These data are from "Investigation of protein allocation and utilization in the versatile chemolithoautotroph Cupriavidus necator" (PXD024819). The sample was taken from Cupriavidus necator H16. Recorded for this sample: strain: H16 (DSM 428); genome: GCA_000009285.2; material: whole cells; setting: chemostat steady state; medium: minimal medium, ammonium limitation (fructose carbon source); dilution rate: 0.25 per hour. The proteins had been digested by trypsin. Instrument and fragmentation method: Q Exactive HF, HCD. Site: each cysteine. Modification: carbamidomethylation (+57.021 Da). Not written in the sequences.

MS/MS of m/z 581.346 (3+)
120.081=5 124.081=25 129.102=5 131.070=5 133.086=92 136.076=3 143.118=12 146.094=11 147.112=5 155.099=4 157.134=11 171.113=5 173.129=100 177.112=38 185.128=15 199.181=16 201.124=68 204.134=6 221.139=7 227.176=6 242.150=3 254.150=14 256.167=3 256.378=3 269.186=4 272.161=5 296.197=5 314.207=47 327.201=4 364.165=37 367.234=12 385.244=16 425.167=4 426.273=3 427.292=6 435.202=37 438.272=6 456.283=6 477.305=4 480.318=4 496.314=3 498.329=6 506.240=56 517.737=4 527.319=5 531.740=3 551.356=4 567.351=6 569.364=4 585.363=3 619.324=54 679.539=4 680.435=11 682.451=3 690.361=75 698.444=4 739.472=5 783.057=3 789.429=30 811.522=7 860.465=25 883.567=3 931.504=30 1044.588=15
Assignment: SLLIASLLAAVALAACGK
Confidence: firm
Also possible: n/a
Molecular formula: C78H140N20O22S
Calculated monoisotopic mass: 1741.0172 Da
Explained intensity: 73%
Backbone bonds with an ion: 16 of 17
Protein match: H.8-like outer-membrane lipoprotein (E6A55_06090, A0AAE6DGB0)
Organism: Cupriavidus necator
Assigned peaks: 147.112 = y_1, 204.134 = y_2, 364.165 = y_3, 435.202 = y_4, 506.240 = y_5, 619.324 = y_6, 690.361 = y_7, 789.429 = y_8, 860.465 = y_9, 931.504 = y_10, 1044.588 = y_11, 201.124 = b_2, 314.207 = b_3, 427.292 = b_4, 498.329 = b_5, 585.363 = b_6, 698.444 = b_7, 811.522 = b_8, 129.102 = y_1-H2O, 296.197 = b_3-H2O, 480.318 = b_5-H2O, 567.351 = b_6-H2O, 680.435 = b_7-H2O, 173.129 = a_2, 143.118 = internal-AV-CO, 157.134 = internal-IA-CO, 171.113 = internal-AV, 185.128 = internal-IA, 199.181 = internal-LL-CO, 227.176 = internal-LL, 242.150 = internal-AAV, 254.150 = internal-IAS-H2O, 256.167 = internal-LAA, 272.161 = internal-IAS, 327.201 = internal-ALAA, 385.244 = internal-LIAS